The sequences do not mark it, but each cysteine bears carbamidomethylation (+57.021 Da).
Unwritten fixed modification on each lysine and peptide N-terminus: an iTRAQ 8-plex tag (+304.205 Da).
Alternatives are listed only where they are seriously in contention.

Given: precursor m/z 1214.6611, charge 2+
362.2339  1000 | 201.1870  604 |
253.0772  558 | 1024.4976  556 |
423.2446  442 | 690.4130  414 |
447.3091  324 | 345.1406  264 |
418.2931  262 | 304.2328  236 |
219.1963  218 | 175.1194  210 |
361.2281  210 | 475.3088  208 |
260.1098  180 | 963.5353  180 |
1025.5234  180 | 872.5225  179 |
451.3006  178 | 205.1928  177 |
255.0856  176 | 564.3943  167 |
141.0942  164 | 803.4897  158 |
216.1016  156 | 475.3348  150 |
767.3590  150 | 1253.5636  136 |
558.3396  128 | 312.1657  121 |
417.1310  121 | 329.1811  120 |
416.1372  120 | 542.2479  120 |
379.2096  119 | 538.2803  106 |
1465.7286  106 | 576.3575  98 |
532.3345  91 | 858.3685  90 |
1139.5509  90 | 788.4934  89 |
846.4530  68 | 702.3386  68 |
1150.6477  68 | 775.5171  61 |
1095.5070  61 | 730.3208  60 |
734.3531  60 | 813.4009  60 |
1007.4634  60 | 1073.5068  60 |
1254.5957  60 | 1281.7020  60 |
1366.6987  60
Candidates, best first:
1. GITNLCVIGGDGSLTGADTFR | secure
Modified residues: only the fixed ones
Formula: C96[13C]7H170N29[15N]O35S
Intensity explained: 37%
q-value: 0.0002
From protein: ATP-dependent 6-phosphofructokinase, muscle type (Pfkm, P47858)
Measured neutral mass: 2427.308 Da
Order taken from the database: V7-I8, G12-L14, T15-F20
What each peak is: 362.2339 b1, 1024.4976 y10, 690.4130 b4, 345.1406 int. TGAD, 175.1194 y1, 475.3088 b2, 963.5353 b6, 803.4897 b5, 767.3590 y7, 1253.5636 y13, 329.1811 int. ITN, 1465.7286 y15, 576.3575 b3, 1139.5509 y11, 1007.4634 y10-17

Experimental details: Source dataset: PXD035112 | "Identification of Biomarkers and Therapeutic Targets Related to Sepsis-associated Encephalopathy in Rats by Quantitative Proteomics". Derived from Rattus norvegicus. The sample: strain: Sprague-Dawley; material: whole brain tissue; time: 24 h after surgery; mixed groups: cecal ligation and puncture sepsis and sham surgery. The sample was digested using trypsin. Acquired on TripleTOF 5600.